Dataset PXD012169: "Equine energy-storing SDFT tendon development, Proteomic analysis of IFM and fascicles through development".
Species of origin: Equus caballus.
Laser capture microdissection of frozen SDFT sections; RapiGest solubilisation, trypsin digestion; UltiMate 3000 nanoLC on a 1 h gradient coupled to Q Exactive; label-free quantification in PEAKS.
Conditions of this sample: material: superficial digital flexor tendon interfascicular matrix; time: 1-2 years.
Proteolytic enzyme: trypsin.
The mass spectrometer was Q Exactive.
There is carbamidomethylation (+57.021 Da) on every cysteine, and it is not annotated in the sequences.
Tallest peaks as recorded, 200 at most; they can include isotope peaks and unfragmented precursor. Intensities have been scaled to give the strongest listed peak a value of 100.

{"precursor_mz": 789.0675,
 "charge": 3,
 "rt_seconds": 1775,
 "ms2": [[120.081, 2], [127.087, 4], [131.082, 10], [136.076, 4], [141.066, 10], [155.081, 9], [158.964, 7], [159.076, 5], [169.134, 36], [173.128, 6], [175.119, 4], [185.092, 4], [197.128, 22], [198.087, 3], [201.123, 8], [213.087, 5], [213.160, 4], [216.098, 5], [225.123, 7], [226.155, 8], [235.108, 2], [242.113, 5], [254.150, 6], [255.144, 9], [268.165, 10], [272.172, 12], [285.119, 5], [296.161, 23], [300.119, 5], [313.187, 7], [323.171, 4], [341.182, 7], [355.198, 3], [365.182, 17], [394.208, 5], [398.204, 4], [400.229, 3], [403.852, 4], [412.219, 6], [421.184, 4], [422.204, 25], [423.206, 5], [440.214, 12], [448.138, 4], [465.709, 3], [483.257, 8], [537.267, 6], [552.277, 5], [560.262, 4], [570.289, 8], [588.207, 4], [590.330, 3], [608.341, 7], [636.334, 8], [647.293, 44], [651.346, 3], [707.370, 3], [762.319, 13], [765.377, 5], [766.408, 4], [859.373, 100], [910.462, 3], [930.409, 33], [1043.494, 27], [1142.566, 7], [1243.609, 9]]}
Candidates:
1. [Gln->pyro-Glu]-QIASGPVATGGSITVLAPDSCQPR 99%
PTMs: cyclisation to pyroglutamate on the N-terminus | Formula: C100H165N29O35S | Measured neutral mass: 2364.181 Da
What each peak is: 127.087 [GP-CO internal], 131.082 [AS-CO internal], 141.066 [AS-H2O internal], 155.081 [GP internal], 159.076 [AS internal], 173.128 [SI-CO internal], 175.119 [y1], 185.092 [PD-CO internal], 197.128 [a2], 198.087 [ASG-H2O internal], 201.123 [SI internal], 213.087 [PD internal], 213.160 [VL internal], 216.098 [ASG internal], 225.123 [b2], 242.113 [SGP internal], 254.150 [GPV internal], 255.144 [y2-NH3], 268.165 [a3], 272.172 [y2], 296.161 [b3], 300.119 [PDS internal], 341.182 [SGPV internal], 365.182 [b4-H2O], 400.229 [y3], 412.219 [a5], 421.184 [y7-H2O^2], 422.204 [b5-H2O], 423.206 [b5-H2O 13C], 440.214 [b5], 465.709 [y8^2], 483.257 [PVATGG internal], 537.267 [b6], 560.262 [y4], 588.207 [PDSCQ internal], 608.341 [a7], 636.334 [b7], 647.293 [y5], 707.370 [b8], 762.319 [y6], 859.373 [y7], 930.409 [y8], 1043.494 [y9], 1142.566 [y10], 1243.609 [y11]